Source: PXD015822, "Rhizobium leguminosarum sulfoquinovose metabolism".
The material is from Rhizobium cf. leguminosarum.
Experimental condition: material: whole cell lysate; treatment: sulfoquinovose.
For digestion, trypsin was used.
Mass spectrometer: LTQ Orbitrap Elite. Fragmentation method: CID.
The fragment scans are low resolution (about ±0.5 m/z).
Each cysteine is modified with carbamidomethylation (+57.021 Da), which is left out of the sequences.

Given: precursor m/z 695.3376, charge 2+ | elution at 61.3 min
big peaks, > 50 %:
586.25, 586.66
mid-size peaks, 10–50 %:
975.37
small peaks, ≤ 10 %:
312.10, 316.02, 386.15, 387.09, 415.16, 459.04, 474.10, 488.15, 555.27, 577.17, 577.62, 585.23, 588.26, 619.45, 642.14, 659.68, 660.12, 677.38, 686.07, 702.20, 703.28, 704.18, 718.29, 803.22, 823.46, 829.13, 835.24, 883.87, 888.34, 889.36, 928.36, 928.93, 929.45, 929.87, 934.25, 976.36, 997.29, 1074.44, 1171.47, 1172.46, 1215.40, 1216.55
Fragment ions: {"y9 2+": 586.25, "y7": 975.37, "y9": 1171.47, "y9-H2O 2+": 577.17, "y6": 888.34, "y7 iso1": 976.36, "y7 2+": 488.15, "y9 iso1": 1172.46, "y6 iso1": 889.36, "y5": 702.20, "b10": 1215.40, "y10 2+": 659.68, "b7": 803.22, "y3": 459.04, "y8": 1074.44, "y5 iso1": 703.28, "b10 iso1": 1216.55, "b4": 415.16, "y2": 312.10}
Likeliest peptide: AFPVSWDQFHR
Chance of being right: 0.99
Modified residues: none; Molecular formula: C66H88N18O16; Calculated monoisotopic mass: 1388.6626 Da; Mass error: -1.4 ppm; Bond coverage: 10 of 10; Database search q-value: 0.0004; Precursor neutral mass: 1388.661 Da; Stretches of unproven order: none